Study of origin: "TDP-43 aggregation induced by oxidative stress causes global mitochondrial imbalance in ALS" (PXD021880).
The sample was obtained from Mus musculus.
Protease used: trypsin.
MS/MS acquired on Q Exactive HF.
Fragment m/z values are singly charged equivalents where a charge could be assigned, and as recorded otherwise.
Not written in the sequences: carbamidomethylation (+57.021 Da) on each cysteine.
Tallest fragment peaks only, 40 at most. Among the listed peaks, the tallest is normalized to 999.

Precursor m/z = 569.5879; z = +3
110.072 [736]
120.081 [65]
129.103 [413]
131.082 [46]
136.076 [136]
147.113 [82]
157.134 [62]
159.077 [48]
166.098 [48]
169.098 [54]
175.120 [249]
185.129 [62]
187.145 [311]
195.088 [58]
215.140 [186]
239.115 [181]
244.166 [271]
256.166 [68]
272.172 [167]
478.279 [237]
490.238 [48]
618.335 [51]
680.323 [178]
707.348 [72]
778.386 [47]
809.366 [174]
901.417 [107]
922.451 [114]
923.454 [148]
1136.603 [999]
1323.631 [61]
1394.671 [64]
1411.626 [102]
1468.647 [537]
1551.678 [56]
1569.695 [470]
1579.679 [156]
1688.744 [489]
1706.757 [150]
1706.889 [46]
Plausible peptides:
- HTGPNSPDTANDGFVR with a sodium ion in place of a proton (+21.982 Da); the site is not settled 0.40
Assigned peaks: 110.07 -> imm(H); 120.08 -> imm(F); 175.12 -> y1; 239.12 -> b2; 478.28 -> y4; 707.35 -> y6; 778.39 -> y7; 1411.63 -> y13; 1468.65 -> y14; 1551.68 -> y15-H2O; 1569.70 -> y15; 1706.76 -> precursor